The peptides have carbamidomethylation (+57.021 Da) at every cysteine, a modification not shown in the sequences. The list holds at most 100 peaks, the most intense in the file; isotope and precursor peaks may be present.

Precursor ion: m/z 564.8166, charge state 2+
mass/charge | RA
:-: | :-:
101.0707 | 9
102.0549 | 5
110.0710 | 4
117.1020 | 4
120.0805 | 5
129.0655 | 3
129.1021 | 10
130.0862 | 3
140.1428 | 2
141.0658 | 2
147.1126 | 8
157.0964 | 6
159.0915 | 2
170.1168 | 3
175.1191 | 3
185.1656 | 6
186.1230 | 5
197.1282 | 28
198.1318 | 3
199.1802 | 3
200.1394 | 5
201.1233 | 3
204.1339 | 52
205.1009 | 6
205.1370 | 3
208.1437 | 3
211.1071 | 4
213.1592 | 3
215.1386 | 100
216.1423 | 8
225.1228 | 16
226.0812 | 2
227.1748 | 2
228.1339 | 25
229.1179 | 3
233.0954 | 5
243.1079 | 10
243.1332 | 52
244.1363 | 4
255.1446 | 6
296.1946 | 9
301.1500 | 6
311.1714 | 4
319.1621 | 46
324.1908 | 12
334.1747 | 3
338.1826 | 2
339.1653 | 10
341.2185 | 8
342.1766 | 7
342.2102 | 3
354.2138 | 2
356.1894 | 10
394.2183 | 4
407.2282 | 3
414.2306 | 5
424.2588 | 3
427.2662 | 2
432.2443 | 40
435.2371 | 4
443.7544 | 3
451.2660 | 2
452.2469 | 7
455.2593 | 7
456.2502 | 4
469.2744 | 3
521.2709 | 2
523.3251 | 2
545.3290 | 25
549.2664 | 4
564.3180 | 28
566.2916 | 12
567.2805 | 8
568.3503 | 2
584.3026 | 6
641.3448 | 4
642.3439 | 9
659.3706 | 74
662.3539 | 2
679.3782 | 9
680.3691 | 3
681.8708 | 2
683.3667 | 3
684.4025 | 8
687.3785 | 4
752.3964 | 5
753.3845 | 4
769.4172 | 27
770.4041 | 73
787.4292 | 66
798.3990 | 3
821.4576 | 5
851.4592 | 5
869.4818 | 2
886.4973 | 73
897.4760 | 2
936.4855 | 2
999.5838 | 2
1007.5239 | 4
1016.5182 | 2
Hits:
1. ELVQNLLDGK 0.99
Modified residues: none
Calculated monoisotopic mass: 1127.6186 Da
Mass error: +0.0 ppm
Intensity explained: 78%
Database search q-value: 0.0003
Precursor neutral mass: 1127.619 Da
Stretches of unproven order: none
Fragment ions:
- 101.0707: imm(Q)
- 102.0549: a1
- 129.1021: y1-H2O
- 130.0862: y1-NH3
- 147.1126: y1
- 185.1656: int LV-CO
- 186.1230: y2-H2O
- 199.1802: int LL-CO
- 200.1394: int VQ-CO
- 201.1233: int LD-CO
- 204.1339: y2
- 205.1370: y2 13C
- 213.1592: int LV
- 215.1386: a2
- 216.1423: a2 13C
- 225.1228: b2-H2O
- 227.1748: int LL
- 228.1339: int VQ
- 229.1179: int LD
- 243.1079: int QN
- 243.1332: b2
- 244.1363: b2 13C
- 301.1500: y3-H2O
- 319.1621: y3
- 324.1908: b3-H2O
- 341.2185: int LVQ
- 342.1766: int VQN
- 356.1894: int QNL
- 394.2183: y7^2+
- 414.2306: y4-H2O
- 432.2443: y4
- 435.2371: y8-NH3^2+
- 443.7544: y8^2+
- 452.2469: b4-H2O
- 455.2593: int LVQN
- 469.2744: int QNLL
- 545.3290: y5
- 567.2805: b5-NH3
- 584.3026: b5
- 642.3439: y6-NH3
- 659.3706: y6
- 679.3782: b6-H2O
- 769.4172: y7-H2O
- 770.4041: y7-NH3
- 787.4292: y7
- 886.4973: y8
- 999.5838: y9

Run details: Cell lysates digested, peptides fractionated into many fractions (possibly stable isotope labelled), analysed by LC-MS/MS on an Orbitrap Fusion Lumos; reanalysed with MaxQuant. Experimental condition: material: cells. Digested with trypsin. Which instrument? Orbitrap Fusion Lumos.